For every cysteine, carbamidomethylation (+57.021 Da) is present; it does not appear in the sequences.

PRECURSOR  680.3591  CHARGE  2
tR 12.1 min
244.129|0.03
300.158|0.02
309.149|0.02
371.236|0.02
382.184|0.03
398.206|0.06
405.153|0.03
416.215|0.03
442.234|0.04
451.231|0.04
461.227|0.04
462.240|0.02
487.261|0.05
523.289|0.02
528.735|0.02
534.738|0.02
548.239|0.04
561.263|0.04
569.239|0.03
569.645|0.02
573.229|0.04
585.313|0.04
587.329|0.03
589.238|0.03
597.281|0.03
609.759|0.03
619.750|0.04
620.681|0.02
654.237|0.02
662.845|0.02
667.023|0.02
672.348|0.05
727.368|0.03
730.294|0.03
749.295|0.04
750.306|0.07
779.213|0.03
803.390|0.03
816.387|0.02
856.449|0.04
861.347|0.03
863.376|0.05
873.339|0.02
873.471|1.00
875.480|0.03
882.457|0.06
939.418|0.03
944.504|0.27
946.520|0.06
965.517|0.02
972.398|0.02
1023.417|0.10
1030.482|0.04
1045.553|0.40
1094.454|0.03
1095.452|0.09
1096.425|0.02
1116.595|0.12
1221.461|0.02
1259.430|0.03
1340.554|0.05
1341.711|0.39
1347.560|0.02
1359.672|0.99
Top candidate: TAAATAPTTIENAK, 90%
Mods: none | Elemental formula: C57H98N16O22 | Calculated monoisotopic mass: 1358.7042 Da | Error: -0.4 ppm | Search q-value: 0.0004 | Observed mass: 1358.704 Da
Matched peaks: 244.129 (b3); 300.158 (internal-PTT); 398.206 (b5-H2O); 416.215 (b5); 523.289 (y10++); 585.313 (y12-H2O++); 856.449 (y8-NH3); 873.471 (y8); 944.504 (y9); 1045.553 (y10); 1116.595 (y11)

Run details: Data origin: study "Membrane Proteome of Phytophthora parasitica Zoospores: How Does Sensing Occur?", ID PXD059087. The biological material was derived from Phytophthora nicotianae. Sample details: material: zoospore flagella membrane fraction; time: zoospore stage; medium: V8 liquid medium, then 2% water agar for 7 days, zoospores released in water; extract: membrane-enriched (Mem-PER), SDS-PAGE gel band in-gel tryptic digest. Proteins were subjected to digestion with trypsin. The mass spectrometer was timsTOF Pro.